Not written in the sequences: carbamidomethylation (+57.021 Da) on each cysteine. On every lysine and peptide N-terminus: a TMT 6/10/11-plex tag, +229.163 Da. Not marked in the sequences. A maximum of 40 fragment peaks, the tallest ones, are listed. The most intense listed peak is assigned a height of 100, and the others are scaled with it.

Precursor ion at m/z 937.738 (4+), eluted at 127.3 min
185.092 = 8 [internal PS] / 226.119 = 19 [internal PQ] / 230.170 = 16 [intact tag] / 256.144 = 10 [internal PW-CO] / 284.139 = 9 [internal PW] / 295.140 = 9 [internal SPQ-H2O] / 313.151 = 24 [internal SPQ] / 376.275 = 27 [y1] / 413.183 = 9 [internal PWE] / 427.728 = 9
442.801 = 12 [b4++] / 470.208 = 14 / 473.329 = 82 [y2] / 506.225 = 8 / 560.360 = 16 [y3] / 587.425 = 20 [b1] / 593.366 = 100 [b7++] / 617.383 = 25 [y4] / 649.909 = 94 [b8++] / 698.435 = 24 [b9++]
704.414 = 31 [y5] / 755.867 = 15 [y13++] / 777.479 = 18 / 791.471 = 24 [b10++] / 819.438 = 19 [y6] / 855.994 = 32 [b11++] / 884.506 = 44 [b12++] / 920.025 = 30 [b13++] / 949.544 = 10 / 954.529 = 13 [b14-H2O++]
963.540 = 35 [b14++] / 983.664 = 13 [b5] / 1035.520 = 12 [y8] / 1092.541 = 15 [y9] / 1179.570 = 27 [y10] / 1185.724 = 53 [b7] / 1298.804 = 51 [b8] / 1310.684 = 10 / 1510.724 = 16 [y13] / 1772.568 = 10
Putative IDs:
#1 KPSLVSDLPWEGASPQSPSFSGSEDSGSPK | confident, 99%
PTMs: only the fixed ones; Molecular formula: C157[13C]12H262N37[15N]3O55; Monoisotopic mass: 3746.9248 Da; Matched intensity: 92%; Protein's organism: Felis catus; Order not fixed by the main ion series: P2-L4, S6-D7, P15-S17, P18-F20, S23-E24

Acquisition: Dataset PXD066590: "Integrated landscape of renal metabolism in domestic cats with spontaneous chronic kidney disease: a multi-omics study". The sample comes from Felis catus. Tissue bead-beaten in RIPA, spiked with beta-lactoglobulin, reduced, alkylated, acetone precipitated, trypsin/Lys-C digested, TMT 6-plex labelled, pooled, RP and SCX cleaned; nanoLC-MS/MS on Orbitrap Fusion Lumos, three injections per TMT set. The peptides come from proteins digested with trypsin. Instrument: Orbitrap Fusion Lumos.